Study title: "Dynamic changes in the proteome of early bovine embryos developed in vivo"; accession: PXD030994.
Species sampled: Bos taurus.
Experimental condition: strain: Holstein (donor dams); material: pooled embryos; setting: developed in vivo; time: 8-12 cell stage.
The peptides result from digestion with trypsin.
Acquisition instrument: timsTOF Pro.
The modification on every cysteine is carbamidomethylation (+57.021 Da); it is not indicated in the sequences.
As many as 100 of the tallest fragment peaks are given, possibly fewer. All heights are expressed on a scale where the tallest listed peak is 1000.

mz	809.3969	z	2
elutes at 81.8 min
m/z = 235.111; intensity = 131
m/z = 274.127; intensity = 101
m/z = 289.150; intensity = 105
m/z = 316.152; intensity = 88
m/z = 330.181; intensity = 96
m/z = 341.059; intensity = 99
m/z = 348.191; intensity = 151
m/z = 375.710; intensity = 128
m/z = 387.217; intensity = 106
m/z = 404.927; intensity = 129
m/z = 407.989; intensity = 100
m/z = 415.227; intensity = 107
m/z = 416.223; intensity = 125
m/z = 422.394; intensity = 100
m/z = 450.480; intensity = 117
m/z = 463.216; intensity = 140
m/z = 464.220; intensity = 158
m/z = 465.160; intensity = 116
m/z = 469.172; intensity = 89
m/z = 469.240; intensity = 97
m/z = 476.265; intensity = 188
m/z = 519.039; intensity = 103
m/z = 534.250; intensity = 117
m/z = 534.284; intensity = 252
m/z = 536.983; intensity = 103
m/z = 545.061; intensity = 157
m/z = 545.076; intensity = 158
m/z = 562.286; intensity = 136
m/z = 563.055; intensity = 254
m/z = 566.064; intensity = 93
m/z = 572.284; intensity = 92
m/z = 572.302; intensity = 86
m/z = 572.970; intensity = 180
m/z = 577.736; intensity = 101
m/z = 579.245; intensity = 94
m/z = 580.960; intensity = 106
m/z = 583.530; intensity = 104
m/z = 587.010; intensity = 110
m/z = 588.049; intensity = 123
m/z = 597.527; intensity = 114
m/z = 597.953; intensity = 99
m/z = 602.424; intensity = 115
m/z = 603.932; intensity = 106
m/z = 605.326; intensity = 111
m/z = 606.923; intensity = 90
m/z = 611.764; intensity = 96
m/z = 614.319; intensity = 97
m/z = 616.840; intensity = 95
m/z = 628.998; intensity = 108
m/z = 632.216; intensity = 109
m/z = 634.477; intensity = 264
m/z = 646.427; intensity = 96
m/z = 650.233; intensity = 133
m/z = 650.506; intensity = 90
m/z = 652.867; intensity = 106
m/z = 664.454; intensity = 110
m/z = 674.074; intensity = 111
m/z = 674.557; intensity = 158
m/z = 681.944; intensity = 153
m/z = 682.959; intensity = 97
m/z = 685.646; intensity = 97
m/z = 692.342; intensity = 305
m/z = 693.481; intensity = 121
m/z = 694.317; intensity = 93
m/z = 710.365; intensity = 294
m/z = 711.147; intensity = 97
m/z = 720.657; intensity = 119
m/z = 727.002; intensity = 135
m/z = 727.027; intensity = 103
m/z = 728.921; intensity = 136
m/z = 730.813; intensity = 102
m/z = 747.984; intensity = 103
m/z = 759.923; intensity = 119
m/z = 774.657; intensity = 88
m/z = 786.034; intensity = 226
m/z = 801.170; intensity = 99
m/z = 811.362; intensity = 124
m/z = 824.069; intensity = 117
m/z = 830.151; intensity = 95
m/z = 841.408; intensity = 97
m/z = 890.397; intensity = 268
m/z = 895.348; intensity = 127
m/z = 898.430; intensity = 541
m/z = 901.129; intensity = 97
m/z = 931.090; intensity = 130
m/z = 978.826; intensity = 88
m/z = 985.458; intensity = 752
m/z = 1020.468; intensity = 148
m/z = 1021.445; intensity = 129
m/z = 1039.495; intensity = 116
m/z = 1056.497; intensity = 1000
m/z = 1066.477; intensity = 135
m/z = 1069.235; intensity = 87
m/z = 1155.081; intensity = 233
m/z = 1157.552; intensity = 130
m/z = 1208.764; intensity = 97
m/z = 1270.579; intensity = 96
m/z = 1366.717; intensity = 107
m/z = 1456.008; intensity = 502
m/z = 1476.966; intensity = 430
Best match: FSLDVASGMAYLESK - 99%
PTMs: none; Theoretical neutral mass: 1616.7756 Da; Precursor error: +2.2 ppm; Explained intensity: 28%; Bond coverage: 9 of 14; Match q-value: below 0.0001; Protein's organism: Bos taurus; Measured neutral mass: 1616.779 Da; Order not shown by the fragments: F1-S2, A10-Y11, L12-K15
Peak labels:
- b2, 235.11
- b3-H2O, 330.18
- b3, 348.19
- b4, 463.22
- y4, 476.27
- b5, 562.29
- y13^2, 692.34
- y6, 710.37
- y7, 841.41
- b9-H2O, 890.40
- y8, 898.43
- y9, 985.46
- y10, 1056.50
- y12, 1270.58